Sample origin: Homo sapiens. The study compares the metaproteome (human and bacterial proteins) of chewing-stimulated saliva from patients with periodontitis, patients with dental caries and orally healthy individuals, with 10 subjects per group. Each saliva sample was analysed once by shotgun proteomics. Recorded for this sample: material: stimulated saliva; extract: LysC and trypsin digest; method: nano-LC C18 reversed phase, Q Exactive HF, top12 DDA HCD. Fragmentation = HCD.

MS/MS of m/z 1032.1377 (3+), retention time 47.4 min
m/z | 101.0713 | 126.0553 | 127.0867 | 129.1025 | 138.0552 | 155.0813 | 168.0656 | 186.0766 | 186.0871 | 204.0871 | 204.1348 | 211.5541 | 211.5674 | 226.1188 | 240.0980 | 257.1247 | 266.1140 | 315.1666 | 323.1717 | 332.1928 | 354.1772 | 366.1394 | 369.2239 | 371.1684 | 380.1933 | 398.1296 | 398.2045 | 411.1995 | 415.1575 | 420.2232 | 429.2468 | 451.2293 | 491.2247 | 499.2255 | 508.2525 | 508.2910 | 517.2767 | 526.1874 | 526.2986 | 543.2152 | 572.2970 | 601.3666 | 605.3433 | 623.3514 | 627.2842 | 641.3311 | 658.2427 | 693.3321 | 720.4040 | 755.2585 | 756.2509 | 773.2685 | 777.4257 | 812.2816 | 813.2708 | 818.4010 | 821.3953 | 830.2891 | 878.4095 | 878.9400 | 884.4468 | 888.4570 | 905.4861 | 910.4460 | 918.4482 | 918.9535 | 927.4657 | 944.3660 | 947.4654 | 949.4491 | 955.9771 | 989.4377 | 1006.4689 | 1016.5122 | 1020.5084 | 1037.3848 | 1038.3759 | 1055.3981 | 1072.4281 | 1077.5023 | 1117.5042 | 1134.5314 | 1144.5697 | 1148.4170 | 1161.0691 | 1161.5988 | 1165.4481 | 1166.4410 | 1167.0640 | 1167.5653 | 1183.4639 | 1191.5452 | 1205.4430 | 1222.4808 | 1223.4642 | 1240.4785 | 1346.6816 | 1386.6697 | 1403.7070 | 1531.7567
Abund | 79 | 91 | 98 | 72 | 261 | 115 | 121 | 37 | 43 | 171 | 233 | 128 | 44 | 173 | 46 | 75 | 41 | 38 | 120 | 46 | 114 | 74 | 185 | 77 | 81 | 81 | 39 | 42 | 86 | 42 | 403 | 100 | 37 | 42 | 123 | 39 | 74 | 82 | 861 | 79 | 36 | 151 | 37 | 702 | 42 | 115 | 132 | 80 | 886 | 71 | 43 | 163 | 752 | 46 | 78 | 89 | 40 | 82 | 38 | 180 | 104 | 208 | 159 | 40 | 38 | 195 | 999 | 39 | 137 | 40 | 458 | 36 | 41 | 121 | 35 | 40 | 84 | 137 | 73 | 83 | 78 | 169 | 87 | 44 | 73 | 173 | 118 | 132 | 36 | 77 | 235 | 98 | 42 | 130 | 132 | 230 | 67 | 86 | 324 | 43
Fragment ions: 204.1348 y2 +GK, 332.1928 y3 +Q, 429.2468 y4 +P, 526.2986 y5 +P, 623.3514 y6 +P, 720.4040 y7 +P, 777.4257 y8 +G, 905.4861 y9 +Q, 517.2767 y10^2+ +Q, 1161.5988 y11 +Q, 1346.6816 y13 +GQ, 1403.7070 y14 +G, 1531.7567 y15 +Q, 878.9400 y17^2+ +PQ, 927.4657 y18^2+ +P, 955.9771 y19^2+ +G, 1161.0691 y23^2+, 415.1575 b5, 543.2152 b6 +Q, 658.2427 b7 +D, 773.2685 b8 +D, 830.2891 b9 +G, 1055.3981 b11 +PQ, 1183.4639 b12 +Q, 1240.4785 b13 +G, 129.1025 y1-H2O, 315.1666 y3-NH3, 888.4570 y9-NH3, 1016.5122 y10-NH3, 1144.5697 y11-NH3, 1386.6697 y14-NH3, 918.9535 y18-NH3^2+, 947.4654 y19-NH3^2+, 398.1296 b5-NH3, 526.1874 b6-NH3, 755.2585 b8-H2O, 756.2509 b8-NH3, 812.2816 b9-H2O, 813.2708 b9-NH3, 1037.3848 b11-H2O, 1038.3759 b11-NH3, 1165.4481 b12-H2O, 1166.4410 b12-NH3, 1222.4808 b13-H2O, 1223.4642 b13-NH3, 101.0713 a2, 127.0867 int(GP-CO), 155.0813 int(GP), 186.0871 int(QG), 226.1188 int(PQ), 257.1247 int(QQ), 323.1717 int(PPQ), 354.1772 int(PQQ), 371.1684 int(QQGG), 380.1933 int(QGPP), 411.1995 int(GPQQ), 420.2232 int(PPPQ), 451.2293 int(PPQQ), 508.2525 int(PQQGP)
Interpretation: AGDGNQDDGPQQGPPQQGGQQQQGPPPPQGK picked at isotope +1 [90%]
Formula: C126H193N43O49
Share of listed intensity explained: 78%
Bonds covered: 22 of 30